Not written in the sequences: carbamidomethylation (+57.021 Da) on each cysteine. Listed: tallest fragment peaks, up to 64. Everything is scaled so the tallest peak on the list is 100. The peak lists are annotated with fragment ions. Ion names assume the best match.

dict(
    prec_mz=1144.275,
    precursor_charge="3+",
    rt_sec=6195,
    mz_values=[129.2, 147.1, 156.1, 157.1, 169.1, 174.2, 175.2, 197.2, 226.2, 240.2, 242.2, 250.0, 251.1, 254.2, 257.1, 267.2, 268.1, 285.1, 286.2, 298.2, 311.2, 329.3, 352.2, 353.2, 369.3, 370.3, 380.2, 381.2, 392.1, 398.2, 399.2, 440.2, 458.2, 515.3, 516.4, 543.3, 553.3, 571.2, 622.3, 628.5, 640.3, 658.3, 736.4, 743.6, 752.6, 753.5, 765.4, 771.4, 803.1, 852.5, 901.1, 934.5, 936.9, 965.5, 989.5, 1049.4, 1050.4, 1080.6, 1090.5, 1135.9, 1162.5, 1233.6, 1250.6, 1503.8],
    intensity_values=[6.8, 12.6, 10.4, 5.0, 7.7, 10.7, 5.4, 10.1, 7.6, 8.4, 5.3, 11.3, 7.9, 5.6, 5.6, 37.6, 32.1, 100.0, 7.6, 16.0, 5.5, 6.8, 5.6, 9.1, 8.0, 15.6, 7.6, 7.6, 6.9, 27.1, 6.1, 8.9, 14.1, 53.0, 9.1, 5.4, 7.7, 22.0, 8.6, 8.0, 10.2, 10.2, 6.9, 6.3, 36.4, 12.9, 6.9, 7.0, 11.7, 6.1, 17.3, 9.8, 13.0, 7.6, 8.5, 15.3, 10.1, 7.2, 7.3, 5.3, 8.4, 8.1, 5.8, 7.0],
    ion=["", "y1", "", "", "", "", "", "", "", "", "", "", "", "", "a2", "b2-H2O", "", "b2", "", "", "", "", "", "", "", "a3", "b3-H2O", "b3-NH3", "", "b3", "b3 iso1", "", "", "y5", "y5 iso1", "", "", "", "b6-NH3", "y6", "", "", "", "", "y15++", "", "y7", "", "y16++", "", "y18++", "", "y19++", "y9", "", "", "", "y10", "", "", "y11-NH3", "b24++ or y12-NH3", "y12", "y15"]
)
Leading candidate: [Acetyl]-NQLPSGSELSLYDIAPVTPGVAVDLSHIPTAVK
Reliability: moderate, 75%
Could also be: none in contention
Neutral mass: 3429.803 Da

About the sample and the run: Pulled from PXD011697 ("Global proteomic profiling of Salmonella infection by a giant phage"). The sample under study is from Salmonella phage SPN3US. Sample details: material: cells; medium: M9CA medium with glucose. Enzyme used for proteolysis: trypsin. What were the spectra measured on? Orbitrap Fusion Lumos. Fragment tolerance: 0.5 m/z.